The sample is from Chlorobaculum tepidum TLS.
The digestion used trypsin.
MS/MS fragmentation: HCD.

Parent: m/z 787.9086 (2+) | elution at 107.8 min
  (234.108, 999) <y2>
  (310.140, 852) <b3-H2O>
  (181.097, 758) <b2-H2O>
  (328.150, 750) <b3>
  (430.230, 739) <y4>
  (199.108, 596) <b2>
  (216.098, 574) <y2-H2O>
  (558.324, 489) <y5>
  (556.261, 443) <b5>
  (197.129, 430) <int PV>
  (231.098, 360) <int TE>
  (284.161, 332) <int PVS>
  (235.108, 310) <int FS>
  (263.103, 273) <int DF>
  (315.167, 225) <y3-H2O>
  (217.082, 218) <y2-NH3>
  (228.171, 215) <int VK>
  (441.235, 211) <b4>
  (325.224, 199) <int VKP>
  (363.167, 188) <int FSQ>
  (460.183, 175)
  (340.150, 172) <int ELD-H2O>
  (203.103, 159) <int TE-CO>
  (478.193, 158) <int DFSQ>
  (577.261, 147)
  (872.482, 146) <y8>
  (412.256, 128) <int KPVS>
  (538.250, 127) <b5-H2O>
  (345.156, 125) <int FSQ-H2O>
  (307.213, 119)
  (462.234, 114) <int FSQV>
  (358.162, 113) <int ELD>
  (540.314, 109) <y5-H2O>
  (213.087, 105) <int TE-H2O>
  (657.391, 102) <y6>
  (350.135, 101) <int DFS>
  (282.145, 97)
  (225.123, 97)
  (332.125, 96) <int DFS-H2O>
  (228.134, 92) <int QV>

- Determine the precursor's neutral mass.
  1573.803 Da, calculated as (m/z − 1.00728) × 2.

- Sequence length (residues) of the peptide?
  Residue count: 14.

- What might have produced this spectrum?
  PTELDFSQVKPVSQ
Certainty: 99%